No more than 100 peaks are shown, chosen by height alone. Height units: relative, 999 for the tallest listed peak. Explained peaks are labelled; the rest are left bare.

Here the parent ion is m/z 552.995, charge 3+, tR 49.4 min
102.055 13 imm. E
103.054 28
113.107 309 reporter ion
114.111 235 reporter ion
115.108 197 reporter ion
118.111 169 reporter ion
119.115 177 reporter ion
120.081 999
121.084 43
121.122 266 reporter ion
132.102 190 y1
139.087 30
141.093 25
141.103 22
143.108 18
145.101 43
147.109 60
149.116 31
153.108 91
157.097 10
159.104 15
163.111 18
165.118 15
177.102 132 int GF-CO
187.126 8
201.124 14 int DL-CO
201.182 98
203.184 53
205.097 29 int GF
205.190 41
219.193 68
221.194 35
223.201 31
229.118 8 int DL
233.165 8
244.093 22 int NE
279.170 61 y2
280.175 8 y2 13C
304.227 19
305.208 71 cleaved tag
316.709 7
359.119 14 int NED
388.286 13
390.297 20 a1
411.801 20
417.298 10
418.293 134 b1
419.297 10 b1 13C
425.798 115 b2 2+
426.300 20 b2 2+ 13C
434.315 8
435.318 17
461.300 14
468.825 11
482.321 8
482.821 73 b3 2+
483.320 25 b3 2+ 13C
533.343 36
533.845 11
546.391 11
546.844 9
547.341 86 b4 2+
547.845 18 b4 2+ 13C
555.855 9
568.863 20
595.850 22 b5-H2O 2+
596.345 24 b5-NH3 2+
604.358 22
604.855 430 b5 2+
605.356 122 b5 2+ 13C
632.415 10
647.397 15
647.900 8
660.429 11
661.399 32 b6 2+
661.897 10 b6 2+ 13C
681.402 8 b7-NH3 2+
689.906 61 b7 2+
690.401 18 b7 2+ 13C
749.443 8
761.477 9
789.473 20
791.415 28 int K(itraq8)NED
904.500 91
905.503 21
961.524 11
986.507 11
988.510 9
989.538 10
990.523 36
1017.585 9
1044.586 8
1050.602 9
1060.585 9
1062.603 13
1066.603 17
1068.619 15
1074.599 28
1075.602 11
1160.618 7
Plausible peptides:
  (itraq8)-LK(itraq8)NEDLGFL - firm, 99%
PTMs: an iTRAQ 8-plex tag on the N-terminus and an iTRAQ 8-plex tag on K2
Calculated monoisotopic mass: 1655.9708 Da
Intensity explained: 57%
Precursor neutral mass: 1655.963 Da
Order not shown by the fragments: none

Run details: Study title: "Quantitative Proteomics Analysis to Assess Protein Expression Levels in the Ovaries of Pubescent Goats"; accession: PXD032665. The sample derives from Capra hircus. Digestion: trypsin. Run on Q Exactive HF.